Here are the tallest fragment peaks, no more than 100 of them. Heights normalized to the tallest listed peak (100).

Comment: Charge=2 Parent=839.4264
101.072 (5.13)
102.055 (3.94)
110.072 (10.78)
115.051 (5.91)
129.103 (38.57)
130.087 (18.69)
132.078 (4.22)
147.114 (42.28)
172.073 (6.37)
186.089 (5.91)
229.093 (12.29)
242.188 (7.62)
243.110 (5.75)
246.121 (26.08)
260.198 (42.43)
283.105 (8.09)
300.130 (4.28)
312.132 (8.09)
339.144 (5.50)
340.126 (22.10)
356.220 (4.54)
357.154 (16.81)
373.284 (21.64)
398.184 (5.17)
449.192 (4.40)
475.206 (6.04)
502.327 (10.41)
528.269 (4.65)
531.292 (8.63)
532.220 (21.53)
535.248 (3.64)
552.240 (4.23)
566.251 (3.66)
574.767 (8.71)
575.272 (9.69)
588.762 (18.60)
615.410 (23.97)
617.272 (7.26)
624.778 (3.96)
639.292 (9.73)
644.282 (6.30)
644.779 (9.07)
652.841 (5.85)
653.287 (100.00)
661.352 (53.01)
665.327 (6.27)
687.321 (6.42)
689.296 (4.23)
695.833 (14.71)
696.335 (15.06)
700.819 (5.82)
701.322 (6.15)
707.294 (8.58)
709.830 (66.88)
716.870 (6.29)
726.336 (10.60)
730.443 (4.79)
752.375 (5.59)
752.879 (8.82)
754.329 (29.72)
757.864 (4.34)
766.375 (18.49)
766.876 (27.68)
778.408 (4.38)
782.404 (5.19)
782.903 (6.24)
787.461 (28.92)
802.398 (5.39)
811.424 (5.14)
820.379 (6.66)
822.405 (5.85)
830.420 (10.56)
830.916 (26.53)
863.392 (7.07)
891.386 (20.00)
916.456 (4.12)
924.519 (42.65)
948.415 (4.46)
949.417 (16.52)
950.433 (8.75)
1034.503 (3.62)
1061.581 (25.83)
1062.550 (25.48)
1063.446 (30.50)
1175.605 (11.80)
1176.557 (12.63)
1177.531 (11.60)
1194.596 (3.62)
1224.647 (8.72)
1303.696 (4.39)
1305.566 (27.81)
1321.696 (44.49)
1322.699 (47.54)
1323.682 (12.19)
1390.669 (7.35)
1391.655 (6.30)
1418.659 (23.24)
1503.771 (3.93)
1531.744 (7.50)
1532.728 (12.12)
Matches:
1) GGGGQPYHHGDIELLK	confident
Intensity explained: 78%
Cleavages seen: 14 of 15
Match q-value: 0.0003
Precursor neutral mass: 1676.838 Da
Cleavage: one end was not made by the enzyme
Order taken from the database: none
Annotation: 653.29 (b13^2+); 709.83 (b14^2+); 661.35 (y11^2+); 1322.70 (y11 iso1); 1321.70 (y11); 924.52 (y8); 260.20 (y2); 147.11 (y1); 129.10 (y1-18); 1063.45 (b11); 754.33 (b8); 787.46 (y7); 1305.57 (b13); 766.88 (b15^2+ iso1); 830.92 (p-17^2+); 1061.58 (y9); 615.41 (y5); 1418.66 (b14); 340.13 (b5-17); 373.28 (y3); 532.22 (b11^2+); 891.39 (b9); 130.09 (y1-17); 588.76 (b12^2+); 766.38 (b15^2+); 357.15 (b5); 229.09 (b4); 110.07 (imm(H)); 726.34 (a8); 830.42 (p-18^2+); 502.33 (y4); 644.78 (b13-17^2+); 1224.65 (y10); 531.29 (y9^2+); 707.29 (int(PYHHGD)); 242.19 (y2-18); 1531.74 (b15); 617.27 (b7); 863.39 (a9); 172.07 (b3); 644.28 (b13-18^2+); 716.87 (y12-17^2+); 782.90 (y14^2+ iso1); 701.32 (b14-17^2+); 115.05 (b2); 186.09 (int(GQ)); 652.84 (y11-17^2+); 700.82 (b14-18^2+); 243.11 (int(GGQ)); 339.14 (b5-18); 802.40 (y15-17^2+); 782.40 (y14^2+); 398.18 (int(PYH)); 101.07 (imm(Q)); 730.44 (y6); 356.22 (int(IEL)); 948.42 (b10); 1303.70 (y11-18); 757.86 (b15-17^2+); 300.13 (int(GGGQ)); 102.06 (imm(E)); 535.25 (int(PYHH))

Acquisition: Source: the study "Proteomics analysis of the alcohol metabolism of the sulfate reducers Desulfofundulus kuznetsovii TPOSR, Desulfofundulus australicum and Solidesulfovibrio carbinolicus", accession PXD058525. The sample: material: cells; genotype: wild type; treatment: electron donor: ethanol; dose: 20 mM; medium: sulfate basal medium with cobalt and vitamin B12; time: mid-exponential phase. The proteins underwent trypsin digestion. Note that the data were acquired on Orbitrap Exploris 480 with HCD fragmentation.